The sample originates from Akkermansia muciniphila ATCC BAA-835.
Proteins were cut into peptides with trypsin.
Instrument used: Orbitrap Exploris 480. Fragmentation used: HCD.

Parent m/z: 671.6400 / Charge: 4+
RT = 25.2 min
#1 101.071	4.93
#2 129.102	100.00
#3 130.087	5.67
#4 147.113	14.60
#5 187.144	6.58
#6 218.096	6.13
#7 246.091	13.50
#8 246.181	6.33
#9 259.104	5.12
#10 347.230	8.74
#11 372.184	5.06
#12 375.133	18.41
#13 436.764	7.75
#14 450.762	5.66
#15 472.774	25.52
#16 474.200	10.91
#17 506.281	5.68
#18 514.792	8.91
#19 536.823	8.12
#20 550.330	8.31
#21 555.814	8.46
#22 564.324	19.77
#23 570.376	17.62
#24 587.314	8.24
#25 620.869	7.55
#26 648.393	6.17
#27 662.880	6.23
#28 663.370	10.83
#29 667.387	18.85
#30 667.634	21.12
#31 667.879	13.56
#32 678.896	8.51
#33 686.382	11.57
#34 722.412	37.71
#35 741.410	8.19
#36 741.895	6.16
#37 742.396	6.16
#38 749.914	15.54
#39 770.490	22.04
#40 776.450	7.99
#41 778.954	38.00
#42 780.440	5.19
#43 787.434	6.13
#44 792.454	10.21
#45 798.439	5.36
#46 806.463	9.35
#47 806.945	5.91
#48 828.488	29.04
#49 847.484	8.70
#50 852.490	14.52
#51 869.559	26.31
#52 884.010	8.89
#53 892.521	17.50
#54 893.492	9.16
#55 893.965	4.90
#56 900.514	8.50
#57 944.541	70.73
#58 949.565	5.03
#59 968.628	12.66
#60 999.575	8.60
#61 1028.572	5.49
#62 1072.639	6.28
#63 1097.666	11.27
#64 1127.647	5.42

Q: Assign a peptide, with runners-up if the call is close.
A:
1. KGESGKVTLQVISNGLKPAQTTVTVK | near certain

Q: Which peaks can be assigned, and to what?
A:
147.113 y1
246.181 y2
347.230 y3
648.393 y6
776.450 y7
847.484 y8
944.541 y9
472.774 y9^2
1072.639 y10
536.823 y10^2
678.896 y13^2
722.412 y14^2
778.954 y15^2
828.488 y16^2
892.521 y17^2
999.575 y19^2
852.490 y25^3
587.314 b6
686.382 b7
787.434 b8
900.514 b9
450.762 b9^2
1028.572 b10
514.792 b10^2
1127.647 b11
564.324 b11^2
620.869 b12^2
749.914 b15^2
806.463 b16^2
129.102 y1-H2O
130.087 y1-NH3
884.010 y17-NH3^2
506.281 b10-NH3^2
555.814 b11-NH3^2
741.410 b15-NH3^2
667.387 p-NH3^4
259.104 int(SNG)
101.071 immonium Q
667.634 p-NH3^4 M+1
667.879 p-NH3^4 M+2